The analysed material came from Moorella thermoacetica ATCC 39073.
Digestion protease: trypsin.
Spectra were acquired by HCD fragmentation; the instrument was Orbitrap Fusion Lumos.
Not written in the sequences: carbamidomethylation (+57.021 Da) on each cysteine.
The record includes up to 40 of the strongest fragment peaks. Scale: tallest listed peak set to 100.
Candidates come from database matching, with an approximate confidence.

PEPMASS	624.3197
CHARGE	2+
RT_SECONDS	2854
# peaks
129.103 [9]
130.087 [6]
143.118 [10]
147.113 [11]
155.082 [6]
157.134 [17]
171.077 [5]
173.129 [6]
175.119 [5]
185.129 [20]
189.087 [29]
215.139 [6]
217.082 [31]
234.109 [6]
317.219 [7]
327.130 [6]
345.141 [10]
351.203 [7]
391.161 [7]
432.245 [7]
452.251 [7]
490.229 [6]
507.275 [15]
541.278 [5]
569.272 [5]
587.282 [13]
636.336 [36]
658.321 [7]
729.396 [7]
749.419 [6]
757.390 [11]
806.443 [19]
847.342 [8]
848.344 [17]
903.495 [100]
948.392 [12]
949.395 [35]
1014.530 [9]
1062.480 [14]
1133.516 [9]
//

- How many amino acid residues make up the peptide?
  12 residues in total.

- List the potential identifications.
  - SEQPGIGFDAVK (99%)

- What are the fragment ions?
  - 129.103: y1-H2O
- 130.087: y1-NH3
- 147.113: y1
- 155.082: internal-PG
- 189.087: a2
- 217.082: b2
- 317.219: y3
- 327.130: b3-H2O
- 345.141: b3
- 391.161: internal-GFDA
- 432.245: y4
- 452.251: y9++
- 507.275: y10-H2O++
- 587.282: internal-PGIGFD
- 636.336: y6
- 749.419: y7
- 806.443: y8
- 903.495: y9
- 1014.530: y10-NH3

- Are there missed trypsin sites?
  There are none.

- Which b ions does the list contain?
  b2 and b3.